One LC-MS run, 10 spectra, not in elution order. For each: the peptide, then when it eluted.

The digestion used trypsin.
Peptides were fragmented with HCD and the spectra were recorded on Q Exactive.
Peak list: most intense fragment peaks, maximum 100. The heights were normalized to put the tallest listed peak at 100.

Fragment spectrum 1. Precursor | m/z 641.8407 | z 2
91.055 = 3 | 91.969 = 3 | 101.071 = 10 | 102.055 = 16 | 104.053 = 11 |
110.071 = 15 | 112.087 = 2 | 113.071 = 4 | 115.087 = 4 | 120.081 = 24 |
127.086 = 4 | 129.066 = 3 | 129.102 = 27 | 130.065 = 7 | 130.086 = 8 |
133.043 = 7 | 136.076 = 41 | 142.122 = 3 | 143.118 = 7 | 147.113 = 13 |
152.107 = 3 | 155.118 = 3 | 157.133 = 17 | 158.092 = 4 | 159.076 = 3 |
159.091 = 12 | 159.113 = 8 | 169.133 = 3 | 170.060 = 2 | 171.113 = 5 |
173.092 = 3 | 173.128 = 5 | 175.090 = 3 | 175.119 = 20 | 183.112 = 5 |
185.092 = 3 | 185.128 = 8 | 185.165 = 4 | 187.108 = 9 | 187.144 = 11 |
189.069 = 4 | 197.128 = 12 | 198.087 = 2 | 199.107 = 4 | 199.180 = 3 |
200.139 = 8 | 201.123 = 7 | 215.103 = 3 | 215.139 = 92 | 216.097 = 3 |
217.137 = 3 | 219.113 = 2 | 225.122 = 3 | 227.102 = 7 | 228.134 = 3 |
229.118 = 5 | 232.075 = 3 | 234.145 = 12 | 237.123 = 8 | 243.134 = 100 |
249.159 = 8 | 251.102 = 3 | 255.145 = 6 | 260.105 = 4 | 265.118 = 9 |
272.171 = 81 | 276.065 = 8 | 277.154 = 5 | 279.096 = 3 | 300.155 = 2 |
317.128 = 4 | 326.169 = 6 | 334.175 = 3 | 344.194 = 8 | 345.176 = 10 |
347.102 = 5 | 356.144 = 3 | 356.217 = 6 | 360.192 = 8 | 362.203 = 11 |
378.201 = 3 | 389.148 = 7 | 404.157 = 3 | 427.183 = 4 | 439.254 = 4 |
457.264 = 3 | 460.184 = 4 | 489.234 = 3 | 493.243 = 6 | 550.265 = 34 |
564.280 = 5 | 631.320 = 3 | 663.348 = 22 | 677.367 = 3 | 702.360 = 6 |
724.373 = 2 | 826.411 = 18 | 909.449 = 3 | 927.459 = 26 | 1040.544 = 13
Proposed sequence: LEITYIGMQSK 0.99
Fragment ions:
243.134 b2
215.139 a2
136.076 imm(Y)
550.265 y5
129.102 y1-H2O
927.459 y8
663.348 y6
826.411 y7
102.055 imm(E)
1040.544 y9
147.113 y1
234.145 y2
104.053 imm(M)
362.203 y3
101.071 imm(Q)
345.176 y3-NH3
265.118 TY internal
360.192 ITY-H2O internal
249.159 YI-CO internal
237.123 TY-CO internal
344.194 y3-H2O
130.086 y1-NH3
143.118 IG-CO internal
493.243 y4
356.217 b3
277.154 YI internal
171.113 IG internal
317.128 GMQ internal
189.069 GM internal
439.254 b4-H2O
260.105 MQ internal
909.449 y8-H2O
225.122 b2-H2O
378.201 ITY internal
334.175 YIG internal
216.097 QS internal
404.157 GMQS internal
457.264 b4
198.087 QS-H2O internal
Retention time: 26.1 min

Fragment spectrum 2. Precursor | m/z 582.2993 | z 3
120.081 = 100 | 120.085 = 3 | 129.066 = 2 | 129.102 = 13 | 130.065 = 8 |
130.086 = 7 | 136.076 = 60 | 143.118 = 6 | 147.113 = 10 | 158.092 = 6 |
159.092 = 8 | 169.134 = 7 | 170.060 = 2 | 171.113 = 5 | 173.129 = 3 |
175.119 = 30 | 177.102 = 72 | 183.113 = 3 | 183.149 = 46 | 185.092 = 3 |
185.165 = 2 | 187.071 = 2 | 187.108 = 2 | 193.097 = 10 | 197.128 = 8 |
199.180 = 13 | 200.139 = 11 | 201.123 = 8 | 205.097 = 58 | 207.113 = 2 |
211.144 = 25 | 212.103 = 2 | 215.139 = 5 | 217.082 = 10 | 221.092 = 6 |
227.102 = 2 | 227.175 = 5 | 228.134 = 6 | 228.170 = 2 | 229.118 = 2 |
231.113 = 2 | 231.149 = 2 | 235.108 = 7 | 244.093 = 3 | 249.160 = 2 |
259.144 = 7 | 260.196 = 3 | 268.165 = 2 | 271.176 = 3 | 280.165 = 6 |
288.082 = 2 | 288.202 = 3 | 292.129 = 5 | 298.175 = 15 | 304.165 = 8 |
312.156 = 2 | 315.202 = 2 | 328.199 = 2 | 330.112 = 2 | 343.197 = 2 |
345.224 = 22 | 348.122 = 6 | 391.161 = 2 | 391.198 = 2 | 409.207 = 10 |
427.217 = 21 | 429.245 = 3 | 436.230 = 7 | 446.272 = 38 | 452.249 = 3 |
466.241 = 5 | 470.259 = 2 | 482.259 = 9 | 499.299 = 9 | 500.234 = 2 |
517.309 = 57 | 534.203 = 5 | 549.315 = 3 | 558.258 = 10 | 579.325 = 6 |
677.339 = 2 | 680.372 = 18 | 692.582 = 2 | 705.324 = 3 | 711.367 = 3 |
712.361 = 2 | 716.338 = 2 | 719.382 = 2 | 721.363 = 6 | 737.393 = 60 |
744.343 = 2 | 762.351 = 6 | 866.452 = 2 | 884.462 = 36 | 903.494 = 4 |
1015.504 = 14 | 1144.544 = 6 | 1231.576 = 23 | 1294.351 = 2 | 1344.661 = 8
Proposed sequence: GFVPLSEMFGYATGLR 0.99
Fragment ions:
120.081 imm(F)
177.102 a2
737.393 y7
136.076 imm(Y)
205.097 b2
517.309 y5
183.149 PL-CO internal
446.272 y4
884.462 y8
175.119 y1
211.144 PL internal
1231.576 y11
345.224 y3
427.217 PLSE internal
680.372 y6
298.175 PLS internal
1015.504 y9
217.082 SE internal
558.258 PLSEM internal
193.097 GY-CO internal
499.299 y5-H2O
304.165 b3
197.128 VP internal
1344.661 y12
201.123 LS internal
169.134 VP-CO internal
235.108 YA internal
348.122 SEM internal
721.363 y13++
221.092 GY internal
280.165 PLS-H2O internal
143.118 GL-CO internal
158.092 y1-NH3
1144.544 y10
292.129 GYA internal
171.113 GL internal
429.245 y4-NH3
705.324 PLSEMF internal
173.129 LS-CO internal
271.176 y2-NH3
288.202 y2
183.113 LS-H2O internal
207.113 YA-CO internal
343.197 ATGL internal
712.361 b7-H2O
328.199 y3-NH3
719.382 y7-H2O
866.452 y8-H2O
330.112 SEM-H2O internal
Retention time: 55.0 min

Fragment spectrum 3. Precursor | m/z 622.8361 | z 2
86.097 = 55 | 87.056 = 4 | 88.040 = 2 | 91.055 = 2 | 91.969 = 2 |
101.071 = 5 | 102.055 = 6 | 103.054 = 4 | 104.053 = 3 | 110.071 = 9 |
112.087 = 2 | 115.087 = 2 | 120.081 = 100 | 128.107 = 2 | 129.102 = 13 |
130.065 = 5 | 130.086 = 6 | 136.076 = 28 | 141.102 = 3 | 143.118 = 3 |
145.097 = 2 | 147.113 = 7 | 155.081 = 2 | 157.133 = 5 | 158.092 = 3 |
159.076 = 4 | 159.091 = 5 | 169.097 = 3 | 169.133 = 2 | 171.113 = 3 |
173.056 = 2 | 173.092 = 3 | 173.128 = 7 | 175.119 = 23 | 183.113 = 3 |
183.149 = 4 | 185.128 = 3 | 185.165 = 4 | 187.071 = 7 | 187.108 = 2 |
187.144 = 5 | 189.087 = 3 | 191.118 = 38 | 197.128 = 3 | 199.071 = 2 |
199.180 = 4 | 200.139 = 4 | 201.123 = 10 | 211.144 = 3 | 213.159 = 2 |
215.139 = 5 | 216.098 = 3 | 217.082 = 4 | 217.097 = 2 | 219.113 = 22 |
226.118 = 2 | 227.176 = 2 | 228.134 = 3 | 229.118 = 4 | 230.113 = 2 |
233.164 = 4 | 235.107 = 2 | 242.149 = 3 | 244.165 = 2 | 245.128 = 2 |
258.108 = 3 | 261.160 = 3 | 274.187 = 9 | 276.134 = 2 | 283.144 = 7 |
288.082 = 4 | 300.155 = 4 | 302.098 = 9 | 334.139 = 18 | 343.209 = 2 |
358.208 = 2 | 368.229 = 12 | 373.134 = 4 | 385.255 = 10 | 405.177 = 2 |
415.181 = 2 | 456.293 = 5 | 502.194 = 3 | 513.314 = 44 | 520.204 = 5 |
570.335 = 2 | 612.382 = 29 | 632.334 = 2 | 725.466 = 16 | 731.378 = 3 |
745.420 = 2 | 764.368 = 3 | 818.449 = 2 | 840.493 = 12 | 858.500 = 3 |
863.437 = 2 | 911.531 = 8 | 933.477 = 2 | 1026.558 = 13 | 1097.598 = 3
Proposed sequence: FADADLVGAPIR 0.99
Fragment ions:
120.081 imm(F)
86.097 imm(L/I)
513.314 y5
191.118 a2
612.382 y6
175.119 y1
219.113 b2
334.139 b3
725.466 y7
1026.558 y10
840.493 y8
368.229 y3-NH3
201.123 DL-CO internal
385.255 y3
302.098 DAD internal
911.531 y9
187.071 AD internal
520.204 b5
456.293 y4
159.076 AD-CO internal
373.134 ADAD internal
300.155 ADL internal
229.118 DL internal
183.149 PI-CO internal
185.165 LV-CO internal
211.144 PI internal
158.092 y1-NH3
258.108 ADA internal
228.134 VGA internal
1097.598 y11
169.097 AP internal
502.194 b5-H2O
141.102 AP-CO internal
405.177 b4
415.181 DADL internal
112.087 imm(R-NH3)
213.159 LV internal
226.118 GAP internal
88.040 imm(D)
Retention time: 26.4 min

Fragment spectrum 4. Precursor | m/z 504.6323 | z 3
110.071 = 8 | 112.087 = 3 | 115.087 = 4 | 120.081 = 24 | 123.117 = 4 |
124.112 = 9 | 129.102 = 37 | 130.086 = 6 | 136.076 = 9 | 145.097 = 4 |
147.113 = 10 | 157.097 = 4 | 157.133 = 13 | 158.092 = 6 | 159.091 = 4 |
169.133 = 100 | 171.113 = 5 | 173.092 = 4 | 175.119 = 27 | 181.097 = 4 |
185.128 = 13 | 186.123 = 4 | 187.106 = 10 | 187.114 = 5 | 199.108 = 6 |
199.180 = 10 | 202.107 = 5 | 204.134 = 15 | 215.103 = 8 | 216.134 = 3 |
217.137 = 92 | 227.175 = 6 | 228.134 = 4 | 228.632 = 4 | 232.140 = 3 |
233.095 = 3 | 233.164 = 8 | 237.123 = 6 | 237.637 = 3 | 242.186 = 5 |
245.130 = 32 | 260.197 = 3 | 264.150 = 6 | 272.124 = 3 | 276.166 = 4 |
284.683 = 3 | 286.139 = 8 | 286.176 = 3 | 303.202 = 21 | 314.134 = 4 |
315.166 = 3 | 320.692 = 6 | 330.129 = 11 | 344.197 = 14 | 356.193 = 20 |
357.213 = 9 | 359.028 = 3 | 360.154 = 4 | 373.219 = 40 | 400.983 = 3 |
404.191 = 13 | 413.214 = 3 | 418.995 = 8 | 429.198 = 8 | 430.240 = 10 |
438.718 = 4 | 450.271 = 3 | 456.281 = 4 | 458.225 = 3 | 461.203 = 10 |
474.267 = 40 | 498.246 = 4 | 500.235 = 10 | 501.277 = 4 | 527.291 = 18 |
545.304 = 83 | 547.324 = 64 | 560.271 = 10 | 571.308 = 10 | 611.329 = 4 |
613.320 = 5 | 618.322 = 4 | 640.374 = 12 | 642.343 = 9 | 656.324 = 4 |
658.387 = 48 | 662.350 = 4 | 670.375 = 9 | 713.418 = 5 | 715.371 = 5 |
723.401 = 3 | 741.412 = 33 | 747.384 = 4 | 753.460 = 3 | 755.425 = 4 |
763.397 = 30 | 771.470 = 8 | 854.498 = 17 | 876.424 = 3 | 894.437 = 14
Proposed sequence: LKDVDVAILATPTR 0.99
Fragment ions:
545.304 y5
658.387 y6
474.267 y4
373.219 y3
741.412 b7
175.119 y1
356.193 y3-NH3
527.291 y5-H2O
854.498 b8
640.374 y6-H2O
330.129 DVD internal
571.308 b5
357.213 b3
670.375 b6
429.198 DVDV internal
771.470 y7
286.139 DVA internal
264.150 y5-H2O++
158.092 y1-NH3
320.692 y6-H2O++
242.186 b2
187.114 y3++
713.418 a7
228.632 y4-H2O++
276.166 y2
456.281 b4
753.460 y7-H2O
237.637 y4++
112.087 imm(R-NH3)
458.225 KDVD internal
723.401 b7-H2O
286.176 LAT internal
Retention time: 22.2 min

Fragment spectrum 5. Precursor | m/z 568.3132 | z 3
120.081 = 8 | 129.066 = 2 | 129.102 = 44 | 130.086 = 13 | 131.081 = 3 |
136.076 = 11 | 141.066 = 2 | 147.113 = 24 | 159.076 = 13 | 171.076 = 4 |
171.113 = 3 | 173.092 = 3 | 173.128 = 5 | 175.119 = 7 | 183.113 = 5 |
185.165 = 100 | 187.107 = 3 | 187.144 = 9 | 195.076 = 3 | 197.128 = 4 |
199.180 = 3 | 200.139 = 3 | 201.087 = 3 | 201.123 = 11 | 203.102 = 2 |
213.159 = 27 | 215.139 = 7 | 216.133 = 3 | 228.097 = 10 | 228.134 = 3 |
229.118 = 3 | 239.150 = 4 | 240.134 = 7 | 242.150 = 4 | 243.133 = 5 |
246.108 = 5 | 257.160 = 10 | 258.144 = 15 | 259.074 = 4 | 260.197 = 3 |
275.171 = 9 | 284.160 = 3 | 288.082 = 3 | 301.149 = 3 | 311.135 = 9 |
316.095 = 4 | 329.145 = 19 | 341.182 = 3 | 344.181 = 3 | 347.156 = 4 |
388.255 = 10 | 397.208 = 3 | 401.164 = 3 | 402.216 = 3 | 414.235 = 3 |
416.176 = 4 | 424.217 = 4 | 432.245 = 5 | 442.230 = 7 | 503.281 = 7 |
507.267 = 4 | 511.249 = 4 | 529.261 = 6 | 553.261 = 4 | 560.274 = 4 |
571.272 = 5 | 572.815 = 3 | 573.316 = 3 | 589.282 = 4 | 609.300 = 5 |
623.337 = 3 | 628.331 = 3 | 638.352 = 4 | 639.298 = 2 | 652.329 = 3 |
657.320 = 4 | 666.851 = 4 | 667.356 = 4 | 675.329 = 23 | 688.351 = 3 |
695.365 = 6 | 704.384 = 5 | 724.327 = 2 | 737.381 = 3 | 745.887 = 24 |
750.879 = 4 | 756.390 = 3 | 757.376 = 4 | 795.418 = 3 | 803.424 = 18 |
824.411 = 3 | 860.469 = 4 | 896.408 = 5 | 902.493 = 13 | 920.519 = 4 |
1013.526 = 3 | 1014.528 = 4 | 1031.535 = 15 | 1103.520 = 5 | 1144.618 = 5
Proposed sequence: LVTGSTIEVKGDDIQK 0.99
Fragment ions:
185.165 a2
129.102 y1-H2O
213.159 b2
745.887 y14++
147.113 y1
675.329 y6
803.424 y7
258.144 y2-NH3
1031.535 y9
130.086 y1-NH3
902.493 y8
159.076 TG internal
201.123 VT internal
228.097 TGS-H2O internal
388.255 y3
257.160 y2-H2O
275.171 y2
187.144 TI-CO internal
503.281 y4
215.139 TI internal
695.365 y13++
246.108 TGS internal
1144.618 y10
173.128 VT-CO internal
243.133 IE internal
183.113 VT-H2O internal
667.356 y12++ isotope
666.851 y12++
347.156 TGST internal
242.150 IQ internal
197.128 TI-H2O internal
1014.528 y9-H2O isotope
416.176 KGDD internal
657.320 y6-H2O
507.267 y9-H2O++
414.235 EVKG internal
1013.526 y9-H2O
288.082 GDD internal
301.149 KGD internal
573.316 y10++ isotope
401.164 GDDI internal
131.081 TG-CO internal
623.337 y11++
572.815 y10++
795.418 y15++
344.181 TIE internal
229.118 EV internal
402.216 y7++
737.381 y14-NH3++
141.066 TG-H2O internal
Retention time: 14.8 min

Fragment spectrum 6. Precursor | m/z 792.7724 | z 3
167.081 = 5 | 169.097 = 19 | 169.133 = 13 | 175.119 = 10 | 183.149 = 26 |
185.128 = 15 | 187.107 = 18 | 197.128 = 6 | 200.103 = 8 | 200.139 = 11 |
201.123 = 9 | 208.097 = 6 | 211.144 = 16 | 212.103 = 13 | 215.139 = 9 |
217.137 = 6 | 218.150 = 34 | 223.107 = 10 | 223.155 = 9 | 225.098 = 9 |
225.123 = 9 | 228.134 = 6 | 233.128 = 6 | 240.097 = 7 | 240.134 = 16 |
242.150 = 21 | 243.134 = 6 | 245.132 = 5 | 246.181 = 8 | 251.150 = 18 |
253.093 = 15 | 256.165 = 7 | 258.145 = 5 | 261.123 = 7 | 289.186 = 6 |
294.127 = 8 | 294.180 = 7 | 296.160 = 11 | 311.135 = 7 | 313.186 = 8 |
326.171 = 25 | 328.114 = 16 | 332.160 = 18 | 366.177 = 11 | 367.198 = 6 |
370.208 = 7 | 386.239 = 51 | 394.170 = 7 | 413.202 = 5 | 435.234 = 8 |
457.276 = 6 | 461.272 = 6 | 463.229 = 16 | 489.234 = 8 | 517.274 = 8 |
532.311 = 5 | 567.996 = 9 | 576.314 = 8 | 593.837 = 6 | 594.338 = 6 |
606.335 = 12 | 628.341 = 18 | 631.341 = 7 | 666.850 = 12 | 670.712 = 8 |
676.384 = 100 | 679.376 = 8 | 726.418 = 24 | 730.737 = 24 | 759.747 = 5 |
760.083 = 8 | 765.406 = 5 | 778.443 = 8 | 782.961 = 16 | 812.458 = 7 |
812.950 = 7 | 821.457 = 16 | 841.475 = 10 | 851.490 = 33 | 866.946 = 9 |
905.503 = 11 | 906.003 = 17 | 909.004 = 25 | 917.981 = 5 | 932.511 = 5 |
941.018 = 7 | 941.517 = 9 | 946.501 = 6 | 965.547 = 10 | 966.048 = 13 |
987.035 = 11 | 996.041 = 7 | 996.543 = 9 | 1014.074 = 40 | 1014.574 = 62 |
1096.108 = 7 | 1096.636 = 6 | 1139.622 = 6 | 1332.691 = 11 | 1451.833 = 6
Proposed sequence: VSYPIDHIQNIVRPISSAPAAK 0.99
Fragment ions:
676.384 y19+++
1014.574 y19++ isotope
386.239 y4
1014.074 y19++
218.150 y2
851.490 y16++
326.171 PID internal
909.004 y17++
726.418 y14++
730.737 y20+++
169.097 b2-H2O
187.107 b2
332.160 b3-H2O
240.134 APA internal
463.229 PIDH internal
782.961 y15++
966.048 y18++ isotope
366.177 IDH internal
200.139 y2-H2O
987.035 b18-H2O++
841.475 y9
965.547 y18++
201.123 y2-NH3
996.543 b18++ isotope
760.083 y21+++ isotope
576.314 PIDHI internal
489.234 YPID internal
631.341 y7
996.041 b18++
1451.833 y14
289.186 y3
457.276 y5
759.747 y21+++
Retention time: 24.6 min

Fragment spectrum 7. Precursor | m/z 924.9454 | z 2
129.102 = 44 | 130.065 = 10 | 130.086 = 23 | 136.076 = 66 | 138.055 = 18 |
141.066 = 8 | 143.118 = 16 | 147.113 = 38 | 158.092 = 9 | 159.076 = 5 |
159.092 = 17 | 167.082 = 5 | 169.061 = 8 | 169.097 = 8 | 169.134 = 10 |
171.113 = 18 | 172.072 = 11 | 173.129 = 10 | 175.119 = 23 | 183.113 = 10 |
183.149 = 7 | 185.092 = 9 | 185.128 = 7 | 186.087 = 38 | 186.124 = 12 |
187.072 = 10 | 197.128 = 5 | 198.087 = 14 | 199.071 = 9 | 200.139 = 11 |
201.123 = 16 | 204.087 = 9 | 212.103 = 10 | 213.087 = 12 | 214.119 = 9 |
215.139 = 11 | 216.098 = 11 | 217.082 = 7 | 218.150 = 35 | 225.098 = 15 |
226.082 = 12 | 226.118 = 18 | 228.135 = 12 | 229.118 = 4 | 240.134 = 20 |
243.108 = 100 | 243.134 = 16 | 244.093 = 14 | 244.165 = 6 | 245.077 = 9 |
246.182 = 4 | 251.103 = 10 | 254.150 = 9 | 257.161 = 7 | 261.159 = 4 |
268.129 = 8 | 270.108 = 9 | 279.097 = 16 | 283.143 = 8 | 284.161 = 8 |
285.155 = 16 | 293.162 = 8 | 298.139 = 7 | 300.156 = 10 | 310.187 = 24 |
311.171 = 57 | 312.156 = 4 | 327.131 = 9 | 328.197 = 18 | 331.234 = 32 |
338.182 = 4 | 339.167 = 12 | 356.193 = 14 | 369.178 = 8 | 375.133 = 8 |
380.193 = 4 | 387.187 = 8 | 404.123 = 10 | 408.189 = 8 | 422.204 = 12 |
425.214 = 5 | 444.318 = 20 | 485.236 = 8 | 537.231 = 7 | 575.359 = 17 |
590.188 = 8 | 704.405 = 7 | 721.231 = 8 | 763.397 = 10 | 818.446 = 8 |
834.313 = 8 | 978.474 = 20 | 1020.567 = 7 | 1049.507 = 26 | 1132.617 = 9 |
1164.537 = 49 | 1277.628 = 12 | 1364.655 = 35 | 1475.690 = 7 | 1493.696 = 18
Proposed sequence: ANGLESLDAC(+57.02)NEMLLAK 0.99
Fragment ions:
243.108 b3
1164.537 y10
129.102 y1-H2O
186.087 b2
147.113 y1
218.150 y2
1364.655 y12
331.234 y3
1049.507 y9
130.086 y1-NH3
444.318 y4
978.474 y8
1493.696 y13
328.197 a4
575.359 y5
201.123 y2-NH3
285.155 NGL internal
225.098 b3-H2O
356.193 b4
1277.628 y11
339.167 b4-NH3
226.082 b3-NH3
200.139 y2-H2O
300.156 GLE internal
404.123 C(+57.02)NE internal
158.092 a2
818.446 y7
375.133 NEM internal
485.236 b5
169.061 b2-NH3
387.187 GLES internal
1475.690 y13-H2O
704.405 y6
338.182 b4-H2O
Retention time: 33.3 min

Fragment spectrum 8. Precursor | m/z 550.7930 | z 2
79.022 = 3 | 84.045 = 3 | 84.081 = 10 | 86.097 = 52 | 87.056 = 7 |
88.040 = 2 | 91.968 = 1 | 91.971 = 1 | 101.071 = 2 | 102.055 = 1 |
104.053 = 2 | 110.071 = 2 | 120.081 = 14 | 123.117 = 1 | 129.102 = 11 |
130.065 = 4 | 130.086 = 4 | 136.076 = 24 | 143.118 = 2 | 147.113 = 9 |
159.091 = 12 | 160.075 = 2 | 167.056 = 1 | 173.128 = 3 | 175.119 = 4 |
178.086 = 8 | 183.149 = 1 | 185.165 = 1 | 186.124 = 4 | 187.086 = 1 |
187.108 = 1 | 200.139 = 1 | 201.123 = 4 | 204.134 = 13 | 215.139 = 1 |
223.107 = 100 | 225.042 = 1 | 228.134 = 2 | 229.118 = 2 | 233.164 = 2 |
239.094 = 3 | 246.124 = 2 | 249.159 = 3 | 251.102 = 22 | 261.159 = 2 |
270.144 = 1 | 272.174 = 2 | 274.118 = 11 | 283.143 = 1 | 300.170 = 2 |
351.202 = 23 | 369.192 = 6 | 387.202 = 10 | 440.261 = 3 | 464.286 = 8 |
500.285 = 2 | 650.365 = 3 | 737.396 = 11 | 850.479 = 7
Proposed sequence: SYLSWLFGK 0.99
Fragment ions:
223.107 a2
86.097 imm(L/I)
136.076 imm(Y)
351.202 y3
251.102 b2
120.081 imm(F)
204.134 y2
159.091 imm(W)
129.102 y1-H2O
737.396 y6
274.118 SW internal
387.202 LSW internal
84.081 imm(K-NH3)
147.113 y1
464.286 y4
850.479 y7
369.192 LSW-H2O internal
201.123 LS internal
186.124 y2-H2O
130.086 y1-NH3
650.365 y5
173.128 LS-CO internal
246.124 SW-CO internal
272.174 WL-CO internal
300.170 WL internal
261.159 LF internal
233.164 LF-CO internal
500.285 LSWL internal
187.108 y2-NH3
Retention time: 50.8 min

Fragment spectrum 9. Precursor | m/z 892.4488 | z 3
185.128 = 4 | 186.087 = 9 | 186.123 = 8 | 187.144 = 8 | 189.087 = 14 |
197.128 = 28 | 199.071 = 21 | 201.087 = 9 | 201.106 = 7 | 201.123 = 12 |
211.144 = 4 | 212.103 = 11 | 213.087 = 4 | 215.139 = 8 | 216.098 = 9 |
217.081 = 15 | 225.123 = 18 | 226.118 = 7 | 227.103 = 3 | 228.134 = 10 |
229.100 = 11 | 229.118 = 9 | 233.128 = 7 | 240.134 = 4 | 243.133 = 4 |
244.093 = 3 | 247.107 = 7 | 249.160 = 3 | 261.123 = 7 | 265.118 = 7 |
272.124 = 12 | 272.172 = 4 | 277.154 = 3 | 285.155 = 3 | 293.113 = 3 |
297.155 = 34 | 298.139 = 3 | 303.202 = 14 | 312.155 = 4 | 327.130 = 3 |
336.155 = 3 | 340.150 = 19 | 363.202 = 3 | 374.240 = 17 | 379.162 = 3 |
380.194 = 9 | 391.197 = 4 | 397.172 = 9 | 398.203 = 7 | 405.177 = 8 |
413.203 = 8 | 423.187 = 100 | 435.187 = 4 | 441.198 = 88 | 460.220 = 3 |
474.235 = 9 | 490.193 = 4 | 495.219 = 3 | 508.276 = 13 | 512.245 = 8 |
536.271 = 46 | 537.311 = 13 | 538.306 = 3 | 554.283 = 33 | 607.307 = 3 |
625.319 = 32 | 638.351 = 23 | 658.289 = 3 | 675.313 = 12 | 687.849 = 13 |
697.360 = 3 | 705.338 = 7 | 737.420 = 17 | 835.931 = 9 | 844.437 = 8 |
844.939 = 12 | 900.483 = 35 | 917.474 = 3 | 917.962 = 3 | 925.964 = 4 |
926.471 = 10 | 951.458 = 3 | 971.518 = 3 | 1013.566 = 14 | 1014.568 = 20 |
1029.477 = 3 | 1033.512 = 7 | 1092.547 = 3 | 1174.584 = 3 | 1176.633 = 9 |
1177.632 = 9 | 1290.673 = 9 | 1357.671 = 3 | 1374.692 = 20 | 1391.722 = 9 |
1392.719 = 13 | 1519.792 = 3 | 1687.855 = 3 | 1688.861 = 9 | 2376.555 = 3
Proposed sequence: (-17.03)-QIDTLAAEYPAQTNYLYVTYAGVK 0.99
Fragment ions:
423.187 b4-H2O
441.198 b4
536.271 b5-H2O
900.483 y8
297.155 PAQ internal
554.283 b5
625.319 b6
197.128 a2
638.351 y6
199.071 DT-H2O internal
1374.692 y12-NH3
340.150 b3
225.123 b2
737.420 y7
374.240 y4
217.081 DT internal
303.202 y3
1013.566 y9
189.087 DT-CO internal
1392.719 y12 isotope
687.849 y12-NH3++
844.939 y15++ isotope
675.313 PAQTNY internal
272.124 AAE internal
201.123 VT internal
228.134 AGV internal
229.118 ID internal
1290.673 y11
1177.632 y10 isotope
201.087 AE internal
835.931 y15-NH3++
216.098 TN internal
1176.633 y10
1391.722 y12
187.144 TL-CO internal
215.139 TL internal
413.203 a4
512.245 PAQTN internal
844.437 y15++
261.123 YP internal
265.118 TY internal
398.203 PAQT internal
233.128 YP-CO internal
247.107 TY-H2O internal
312.155 a3
185.128 LA internal
391.197 NYL internal
435.187 AAEY internal
925.964 y16++
293.113 EY internal
277.154 YL internal
460.220 YPAQ internal
607.307 b6-H2O
1519.792 y13
1687.855 y15
379.162 TNY internal
336.155 TYA internal
249.160 YL-CO internal
Retention time: 60.7 min

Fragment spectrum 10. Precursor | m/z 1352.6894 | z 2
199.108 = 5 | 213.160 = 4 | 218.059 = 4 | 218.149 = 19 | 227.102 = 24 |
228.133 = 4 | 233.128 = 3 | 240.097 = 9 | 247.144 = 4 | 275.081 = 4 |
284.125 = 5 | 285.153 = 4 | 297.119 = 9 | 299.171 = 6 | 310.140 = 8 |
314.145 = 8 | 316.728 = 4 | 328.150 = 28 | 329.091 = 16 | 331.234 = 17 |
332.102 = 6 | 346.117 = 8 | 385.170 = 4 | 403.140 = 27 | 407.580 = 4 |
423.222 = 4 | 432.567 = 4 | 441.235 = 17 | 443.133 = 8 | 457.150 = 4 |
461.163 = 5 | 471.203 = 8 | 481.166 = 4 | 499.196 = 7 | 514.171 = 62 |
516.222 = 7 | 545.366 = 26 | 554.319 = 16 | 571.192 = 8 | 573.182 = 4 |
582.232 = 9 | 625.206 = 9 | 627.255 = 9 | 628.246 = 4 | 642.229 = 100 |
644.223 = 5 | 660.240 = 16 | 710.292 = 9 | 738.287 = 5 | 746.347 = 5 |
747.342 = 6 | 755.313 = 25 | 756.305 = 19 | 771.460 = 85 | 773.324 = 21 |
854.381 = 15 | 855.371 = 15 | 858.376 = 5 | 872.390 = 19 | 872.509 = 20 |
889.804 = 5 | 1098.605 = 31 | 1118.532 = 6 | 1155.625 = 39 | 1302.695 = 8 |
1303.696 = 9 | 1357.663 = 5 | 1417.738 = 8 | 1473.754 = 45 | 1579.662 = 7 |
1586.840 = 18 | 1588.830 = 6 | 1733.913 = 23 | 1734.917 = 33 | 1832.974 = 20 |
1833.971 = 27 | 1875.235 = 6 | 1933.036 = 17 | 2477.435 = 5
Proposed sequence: EQGC(+57.02)NALVVFLGNFGPETPETLIAK 0.99
Fragment ions:
642.229 b6-H2O
771.460 y7
1473.754 y14
1155.625 y11
1734.917 y16 isotope
1098.605 y10
328.150 PET internal
1833.971 y17 isotope
403.140 GC(+57.02)NA internal
545.366 y5
755.313 b7-H2O
227.102 PE internal
1733.913 y16
773.324 b7
1832.974 y17
872.509 y8
872.390 b8
756.305 b7-NH3
218.149 y2
1586.840 y15
441.235 PETL internal
331.234 y3
554.319 PETLI internal
660.240 b6
855.371 b8-NH3
854.381 b8-H2O
240.097 b2-H2O
297.119 b3-H2O
1303.696 y12 isotope
1302.695 y12
346.117 QGC(+57.02) internal
310.140 PET-H2O internal
571.192 b5-H2O
299.171 NAL internal
332.102 GC(+57.02)N internal
1118.532 b10
284.125 GPE internal
199.108 TP internal
457.150 b4-H2O
213.160 LV internal
218.059 GC(+57.02) internal
385.170 GPET internal
285.153 LGN internal
247.144 VF internal
275.081 C(+57.02)N internal
Retention time: 62.7 min